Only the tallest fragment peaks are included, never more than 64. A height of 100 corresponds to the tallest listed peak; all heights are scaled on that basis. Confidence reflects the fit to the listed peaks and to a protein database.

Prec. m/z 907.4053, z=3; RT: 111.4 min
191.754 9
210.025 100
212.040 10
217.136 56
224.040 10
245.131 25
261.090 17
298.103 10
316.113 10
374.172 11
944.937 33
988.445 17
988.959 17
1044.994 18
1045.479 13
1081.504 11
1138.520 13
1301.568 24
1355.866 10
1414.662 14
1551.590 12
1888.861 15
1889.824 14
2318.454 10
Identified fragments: y12 1301.568, y13 1414.662, y17 1888.861, y17²⁺ 944.937, y18²⁺ 988.445, y19²⁺ 1045.479, y21²⁺ 1138.520, b2 245.131, b3 374.172, a2 217.136, internal ME 261.090, internal EAD-H2O 298.103, internal EAD 316.113
Proposed sequence: IMEADANSPYDVLGVNHNMAADNMK
Reliability: very likely
PTMs: none; Chemical formula: C113H178N32O40S3; Theoretical neutral mass: 2719.2040 Da; Share of listed intensity explained: 54%; Neutral mass: 2719.194 Da; Order not fixed by the main ion series: I1-M2, D5-A6, P9-V12, G14-K25

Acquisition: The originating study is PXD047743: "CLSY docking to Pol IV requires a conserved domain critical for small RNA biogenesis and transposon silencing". Sample: Arabidopsis thaliana. Recorded for this sample: material: flowers, immunoprecipitated. The proteins had been digested by trypsin. For these measurements the instrument was Q Exactive.